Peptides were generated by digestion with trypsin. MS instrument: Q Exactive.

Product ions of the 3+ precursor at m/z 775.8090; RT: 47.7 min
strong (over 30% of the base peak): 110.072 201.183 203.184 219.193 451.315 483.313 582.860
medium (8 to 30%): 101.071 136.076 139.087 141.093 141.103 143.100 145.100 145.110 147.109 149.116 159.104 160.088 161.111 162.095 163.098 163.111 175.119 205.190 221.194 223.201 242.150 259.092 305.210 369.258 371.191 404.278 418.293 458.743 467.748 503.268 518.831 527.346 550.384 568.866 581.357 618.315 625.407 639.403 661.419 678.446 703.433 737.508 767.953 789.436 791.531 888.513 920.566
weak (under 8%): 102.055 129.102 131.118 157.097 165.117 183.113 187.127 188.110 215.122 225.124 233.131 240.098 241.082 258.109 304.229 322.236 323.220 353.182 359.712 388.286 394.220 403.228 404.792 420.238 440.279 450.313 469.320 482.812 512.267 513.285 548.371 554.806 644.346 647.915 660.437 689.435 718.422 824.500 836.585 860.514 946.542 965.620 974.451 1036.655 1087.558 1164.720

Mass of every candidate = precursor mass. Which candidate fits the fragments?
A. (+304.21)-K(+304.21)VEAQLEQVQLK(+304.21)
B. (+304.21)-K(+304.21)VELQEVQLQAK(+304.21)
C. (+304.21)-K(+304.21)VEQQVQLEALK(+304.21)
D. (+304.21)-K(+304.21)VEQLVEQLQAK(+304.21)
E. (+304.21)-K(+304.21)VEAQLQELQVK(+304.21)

Answer: E

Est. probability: 0.99
Labelled peaks: b5++ at 582.860; y1 at 451.315; b3++ at 483.313; b1++ at 369.258; intact tag at 305.210; y2 at 550.384; b7++ at 703.433; b6++ at 639.403; b8++ at 767.953; b4++ at 518.831; y3-NH3 at 661.419; y7++ at 581.357; imm. Q at 101.071; b1 at 737.508; y4 at 791.531; y3 at 678.446; int. LQE at 371.191; y5 at 920.566; b9++ at 824.500; int. LQE-H2O at 353.182; b5 at 1164.720; b3 at 965.620; b4 at 1036.655; imm. E at 102.055; b2 at 836.585